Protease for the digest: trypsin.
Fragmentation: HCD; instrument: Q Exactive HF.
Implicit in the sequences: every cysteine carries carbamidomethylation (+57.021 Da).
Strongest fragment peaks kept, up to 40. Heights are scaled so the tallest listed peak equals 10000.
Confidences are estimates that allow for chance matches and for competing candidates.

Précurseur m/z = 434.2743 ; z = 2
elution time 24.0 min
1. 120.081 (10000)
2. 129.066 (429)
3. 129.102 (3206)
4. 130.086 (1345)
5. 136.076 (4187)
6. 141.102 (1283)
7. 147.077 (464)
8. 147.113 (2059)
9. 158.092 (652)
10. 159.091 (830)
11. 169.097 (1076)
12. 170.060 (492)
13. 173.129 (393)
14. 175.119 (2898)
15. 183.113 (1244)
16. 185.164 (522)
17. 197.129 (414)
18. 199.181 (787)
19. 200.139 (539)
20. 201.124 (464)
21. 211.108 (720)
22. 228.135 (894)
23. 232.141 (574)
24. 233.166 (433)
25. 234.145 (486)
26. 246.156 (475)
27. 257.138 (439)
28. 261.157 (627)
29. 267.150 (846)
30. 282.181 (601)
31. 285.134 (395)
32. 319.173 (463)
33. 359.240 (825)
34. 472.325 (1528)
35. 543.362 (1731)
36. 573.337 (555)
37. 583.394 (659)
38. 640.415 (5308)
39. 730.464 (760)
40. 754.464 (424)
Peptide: INPALLAR (0.99)
Chemical formula: C39H70N12O10; Calculated monoisotopic mass: 866.5338 Da; Precursor error: +0.3 ppm; Explained intensity: 32%; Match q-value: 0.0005; Observed mass: 866.534 Da; Order taken from the database: none
Assigned peaks:
158.092 y1-NH3
175.119 y1
200.139 a2
211.108 b2-NH3
228.135 b2
246.156 y2
282.181 internal-PAL
359.240 y3
472.325 y4
543.362 y5
640.415 y6
754.464 y7